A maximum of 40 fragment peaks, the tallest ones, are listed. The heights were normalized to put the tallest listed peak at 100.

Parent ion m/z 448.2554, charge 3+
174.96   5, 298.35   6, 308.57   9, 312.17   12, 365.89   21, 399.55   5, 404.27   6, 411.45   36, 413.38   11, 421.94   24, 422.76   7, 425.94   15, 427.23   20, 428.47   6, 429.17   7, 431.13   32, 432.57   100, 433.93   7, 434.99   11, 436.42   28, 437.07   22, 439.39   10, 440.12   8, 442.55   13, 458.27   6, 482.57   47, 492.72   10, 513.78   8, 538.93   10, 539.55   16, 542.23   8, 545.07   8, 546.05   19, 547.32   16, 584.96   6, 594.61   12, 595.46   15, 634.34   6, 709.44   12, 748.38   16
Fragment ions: [(312.17, "y2"), (411.45, "y3"), (595.46, "y5"), (298.35, "y5++"), (709.44, "y6"), (547.32, "b2"), (634.34, "b3"), (748.38, "b4"), (431.13, "b5++"), (584.96, "b8++"), (365.89, "b4-H2O++"), (442.55, "precursor-H2O+++")]
Proposed sequence: (tmtpro)-NQSNLAVHR [0.99]
Modified residues: a TMTpro tag on the N-terminus | Elemental formula: C50[13C]7H96N18[15N]2O17 | Theoretical neutral mass: 1341.7438 Da | Mass error: +0.4 ppm | Backbone bonds with an ion: 7 of 8 | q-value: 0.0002 | Neutral mass: 1341.744 Da

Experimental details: The origin of the sample is Mus musculus. Experimental condition: material: retina; mixed conditions: nine mouse strains at 4, 12 and 18 months, both sexes, plus pooled carrier channel. Digested with trypsin. Fragmentation by CID; spectra measured on Orbitrap Eclipse. Fragment masses are of low resolution, good to about 0.5 m/z.